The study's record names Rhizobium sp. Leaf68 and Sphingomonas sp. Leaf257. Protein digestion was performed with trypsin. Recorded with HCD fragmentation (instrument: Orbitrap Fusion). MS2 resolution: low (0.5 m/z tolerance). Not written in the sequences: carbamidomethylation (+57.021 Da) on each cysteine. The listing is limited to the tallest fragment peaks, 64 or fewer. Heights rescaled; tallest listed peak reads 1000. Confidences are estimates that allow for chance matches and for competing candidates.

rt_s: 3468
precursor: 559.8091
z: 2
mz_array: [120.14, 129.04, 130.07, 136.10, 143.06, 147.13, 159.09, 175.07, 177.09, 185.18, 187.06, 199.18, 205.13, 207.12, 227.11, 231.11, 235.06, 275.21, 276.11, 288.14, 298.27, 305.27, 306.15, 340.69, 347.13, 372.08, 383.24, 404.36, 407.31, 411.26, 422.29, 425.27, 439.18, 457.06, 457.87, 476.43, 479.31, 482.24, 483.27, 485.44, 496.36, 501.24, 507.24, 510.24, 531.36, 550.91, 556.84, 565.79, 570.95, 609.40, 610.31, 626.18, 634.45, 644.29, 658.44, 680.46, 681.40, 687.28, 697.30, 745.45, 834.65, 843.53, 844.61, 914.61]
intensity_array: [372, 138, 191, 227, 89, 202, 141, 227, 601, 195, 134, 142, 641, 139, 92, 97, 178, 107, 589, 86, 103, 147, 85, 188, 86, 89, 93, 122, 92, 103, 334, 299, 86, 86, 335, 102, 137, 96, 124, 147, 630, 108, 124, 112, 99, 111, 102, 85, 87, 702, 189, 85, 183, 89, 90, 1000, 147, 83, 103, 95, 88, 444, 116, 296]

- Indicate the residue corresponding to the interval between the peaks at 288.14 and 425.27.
  A difference of 137.13 is observed; it matches histidine (H), residue mass 137.06.

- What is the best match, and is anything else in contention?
  GFAYAIAHIR
Reliability: 99%

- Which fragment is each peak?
  imm F: 120.14
imm Y: 136.10
y1: 175.07
a2: 177.09
b2-18: 187.06
b2: 205.13
b3: 276.11
y2: 288.14
y5(2+): 305.27
y3-18: 407.31
a4: 411.26
y7(2+): 422.29
y3: 425.27
b4: 439.18
y8(2+): 457.87
y4-17: 479.31
y4: 496.36
b5: 510.24
y9(2+): 531.36
precursor-18(2+): 550.91
y5: 609.40
y5+i: 610.31
y6: 680.46
y6+i: 681.40
y7: 843.53
y7+i: 844.61
y8: 914.61